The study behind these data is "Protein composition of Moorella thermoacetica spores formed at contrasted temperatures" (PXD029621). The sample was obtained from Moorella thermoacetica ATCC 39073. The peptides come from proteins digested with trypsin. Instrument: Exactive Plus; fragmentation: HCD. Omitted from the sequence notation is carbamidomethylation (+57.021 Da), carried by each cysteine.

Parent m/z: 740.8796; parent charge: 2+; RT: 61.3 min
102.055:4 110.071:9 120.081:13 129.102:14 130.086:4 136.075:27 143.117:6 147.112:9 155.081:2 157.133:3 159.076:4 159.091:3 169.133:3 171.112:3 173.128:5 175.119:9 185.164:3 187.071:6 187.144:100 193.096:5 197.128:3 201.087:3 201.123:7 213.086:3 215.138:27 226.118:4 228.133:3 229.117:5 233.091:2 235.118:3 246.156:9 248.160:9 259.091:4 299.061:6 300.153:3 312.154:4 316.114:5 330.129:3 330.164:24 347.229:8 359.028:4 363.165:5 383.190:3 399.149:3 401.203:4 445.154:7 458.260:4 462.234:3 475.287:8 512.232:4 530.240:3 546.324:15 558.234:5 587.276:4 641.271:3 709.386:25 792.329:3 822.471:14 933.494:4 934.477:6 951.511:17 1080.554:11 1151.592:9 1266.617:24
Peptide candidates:
1) TLDAEEIYAQVTK (confidence 99%)
Chemical formula: C65H105N15O24 | Mass error: -0.7 ppm | Bond coverage: 11 of 12 | Neutral mass: 1479.745 Da
Fragment assignments: 147.11 y1 | 248.16 y2 | 347.23 y3 | 475.29 y4 | 546.32 y5 | 709.39 y6 | 822.47 y7 | 951.51 y8 | 1080.55 y9 | 1151.59 y10 | 1266.62 y11 | 215.14 b2 | 330.16 b3 | 401.20 b4 | 530.24 b5 | 129.10 y1-H2O | 130.09 y1-NH3 | 458.26 y4-NH3 | 933.49 y8-H2O | 934.48 y8-NH3 | 197.13 b2-H2O | 312.15 b3-H2O | 383.19 b4-H2O | 512.23 b5-H2O | 641.27 b6-H2O | 187.14 a2 | 159.08 int(DA-CO) | 173.13 int(VT-CO) | 187.07 int(DA) | 201.09 int(AE) | 201.12 int(VT) | 228.13 int(QV) | 229.12 int(LD) | 259.09 int(EE) | 300.15 int(LDA) | 316.11 int(DAE) | 330.13 int(AEE) | 363.17 int(YAQ) | 445.15 int(DAEE) | 462.23 int(YAQV) | 102.06 E immonium | 136.08 Y immonium